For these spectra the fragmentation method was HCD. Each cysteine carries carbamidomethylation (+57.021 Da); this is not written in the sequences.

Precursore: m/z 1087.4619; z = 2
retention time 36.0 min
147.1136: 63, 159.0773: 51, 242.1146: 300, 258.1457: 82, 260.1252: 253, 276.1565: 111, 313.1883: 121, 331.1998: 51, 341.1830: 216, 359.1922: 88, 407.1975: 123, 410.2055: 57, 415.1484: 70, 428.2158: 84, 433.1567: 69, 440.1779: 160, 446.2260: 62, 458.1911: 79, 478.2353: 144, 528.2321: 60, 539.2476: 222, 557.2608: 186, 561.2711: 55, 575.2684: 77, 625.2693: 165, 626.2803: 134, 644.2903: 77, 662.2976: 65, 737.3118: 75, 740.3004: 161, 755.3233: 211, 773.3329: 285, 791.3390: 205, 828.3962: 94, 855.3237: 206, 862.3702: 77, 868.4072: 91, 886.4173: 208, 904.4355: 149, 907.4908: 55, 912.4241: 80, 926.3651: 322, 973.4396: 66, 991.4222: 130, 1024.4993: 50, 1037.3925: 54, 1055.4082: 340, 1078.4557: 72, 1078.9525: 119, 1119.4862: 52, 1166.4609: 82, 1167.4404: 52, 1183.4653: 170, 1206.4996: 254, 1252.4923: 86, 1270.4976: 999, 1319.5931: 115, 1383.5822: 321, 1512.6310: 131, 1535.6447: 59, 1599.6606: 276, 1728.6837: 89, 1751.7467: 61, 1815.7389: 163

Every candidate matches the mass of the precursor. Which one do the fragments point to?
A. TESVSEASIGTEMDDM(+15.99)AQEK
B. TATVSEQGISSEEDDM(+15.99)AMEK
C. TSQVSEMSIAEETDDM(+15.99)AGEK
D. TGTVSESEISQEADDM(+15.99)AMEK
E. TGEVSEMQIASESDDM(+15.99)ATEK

Selected: D, TGTVSESEISQEADDM(+15.99)AMEK. b and y ions matched: 7 for A, 8 for B, 2 for C, 25 for D and 4 for E.

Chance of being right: 99%
Assigned peaks:
147.1136	y(1) +K
276.1565	y(2) +E
407.1975	y(3) +M
478.2353	y(4) +A
625.2693	y(5) +M(+15.99)
740.3004	y(6) +D
855.3237	y(7) +D
926.3651	y(8) +A
1055.4082	y(9) +E
1183.4653	y(10) +Q
1270.4976	y(11) +S
1383.5822	y(12) +I
1512.6310	y(13) +E
1599.6606	y(14) +S
1728.6837	y(15) +E
1815.7389	y(16) +S
159.0773	b(2) +TG
260.1252	b(3) +T
359.1922	b(4) +V
446.2260	b(5) +S
575.2684	b(6) +E
662.2976	b(7) +S
791.3390	b(8) +E
904.4355	b(9) +I
1319.5931	b(13)
258.1457	y(2)-H2O
561.2711	y(5)-CH4SO
862.3702	y(8)-CH4SO
1037.3925	y(9)-H2O
1206.4996	y(11)-CH4SO
1252.4923	y(11)-H2O
242.1146	b(3)-H2O
341.1830	b(4)-H2O
428.2158	b(5)-H2O
557.2608	b(6)-H2O
644.2903	b(7)-H2O
773.3329	b(8)-H2O
886.4173	b(9)-H2O
973.4396	b(10)-H2O
331.1998	a(4)
1078.4557	p-H2O++
1078.9525	p-NH3++
433.1567	internal SESE